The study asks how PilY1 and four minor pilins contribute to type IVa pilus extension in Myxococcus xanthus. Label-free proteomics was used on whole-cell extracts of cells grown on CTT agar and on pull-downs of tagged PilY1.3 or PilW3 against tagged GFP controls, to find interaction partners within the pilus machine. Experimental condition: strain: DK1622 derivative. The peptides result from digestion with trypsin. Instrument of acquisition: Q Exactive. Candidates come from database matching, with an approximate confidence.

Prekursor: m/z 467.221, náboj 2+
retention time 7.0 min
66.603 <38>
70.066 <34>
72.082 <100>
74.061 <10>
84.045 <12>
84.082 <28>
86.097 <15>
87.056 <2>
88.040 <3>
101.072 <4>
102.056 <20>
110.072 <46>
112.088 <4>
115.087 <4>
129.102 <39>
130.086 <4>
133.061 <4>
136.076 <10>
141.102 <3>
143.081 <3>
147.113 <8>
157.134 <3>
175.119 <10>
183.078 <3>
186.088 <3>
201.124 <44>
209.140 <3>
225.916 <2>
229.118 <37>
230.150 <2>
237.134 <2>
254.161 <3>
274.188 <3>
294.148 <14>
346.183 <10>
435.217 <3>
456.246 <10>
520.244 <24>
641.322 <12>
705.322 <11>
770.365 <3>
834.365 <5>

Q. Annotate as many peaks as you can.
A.
| m/z | ion |
|---|---|
| 147.113 | y(1) |
| 294.148 | y(2) |
| 520.244 | y(4) |
| 705.322 | y(6) |
| 834.365 | y(7) |
| 229.118 | b(2) |
| 129.102 | y(1)-H2O |
| 130.086 | y(1)-NH3 |
| 230.150 | y(2)-CH4SO |
| 456.246 | y(4)-CH4SO |
| 641.322 | y(6)-CH4SO |
| 770.365 | y(7)-CH4SO |
| 201.124 | a(2) |
| 186.088 | internal-AN |
| 70.066 | imm P |
| 72.082 | imm V |
| 84.045 | imm E-H2O |
| 84.082 | imm K-NH3 |
| 87.056 | imm N |
| 102.056 | imm E |

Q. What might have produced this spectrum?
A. VEANPEM(+15.99)K, probability 0.99

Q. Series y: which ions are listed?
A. y1, y2, y4, y6 and y7.

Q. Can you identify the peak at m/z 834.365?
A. m/z 834.365 is assigned as y(7), that is, the last 7 residues (EANPEMK), charge 1+.

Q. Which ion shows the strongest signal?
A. mz=72.082; ion=imm V; description=the immonium ion of valine

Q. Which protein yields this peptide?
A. Dipeptidyl-peptidase (MXAN_3774, Q1D5W7), residues 356 to 363.